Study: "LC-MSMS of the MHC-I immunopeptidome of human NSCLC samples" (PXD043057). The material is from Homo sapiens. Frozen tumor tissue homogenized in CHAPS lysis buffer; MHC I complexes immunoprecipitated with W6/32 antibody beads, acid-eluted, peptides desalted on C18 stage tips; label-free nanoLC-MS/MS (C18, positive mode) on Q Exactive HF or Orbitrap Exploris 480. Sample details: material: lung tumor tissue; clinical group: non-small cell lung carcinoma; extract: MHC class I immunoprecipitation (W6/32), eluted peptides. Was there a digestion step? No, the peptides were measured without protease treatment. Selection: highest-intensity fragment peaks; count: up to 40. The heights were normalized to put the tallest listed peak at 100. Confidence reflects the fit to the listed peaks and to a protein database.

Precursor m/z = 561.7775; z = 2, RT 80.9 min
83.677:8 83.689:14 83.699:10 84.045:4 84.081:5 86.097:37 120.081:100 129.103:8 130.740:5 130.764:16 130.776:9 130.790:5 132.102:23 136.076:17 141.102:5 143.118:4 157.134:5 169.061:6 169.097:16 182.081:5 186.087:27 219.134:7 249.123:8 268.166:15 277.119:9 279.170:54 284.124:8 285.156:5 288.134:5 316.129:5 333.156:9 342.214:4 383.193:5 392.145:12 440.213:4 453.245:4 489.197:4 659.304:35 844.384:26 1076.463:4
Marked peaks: 120.081 is imm(F), 279.170 is y(2), 86.097 is imm(L/I), 659.304 is b(6), 186.087 is internal GQ, 844.384 is b(8), 132.102 is y(1), 169.097 is internal PA, 268.166 is internal PAV, 392.145 is b(3), 277.119 is b(2), 333.156 is internal GQF, 284.124 is internal DPA, 249.123 is a(2), 285.156 is internal VGQ, 383.193 is internal DPAV, 141.102 is internal PA-CO, 453.245 is internal PAVGQ, 489.197 is b(4), 84.045 is imm(E-H2O)
Interpretation: FEDPAVGQFL
Est. probability: 99%
Chemical formula: C53H75N11O16
Monoisotopic mass: 1121.5393 Da
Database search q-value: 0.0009
Taxon: Homo sapiens
Measured neutral mass: 1121.540 Da
Order not fixed by the main ion series: F1-E2, A5-V6, G7-Q8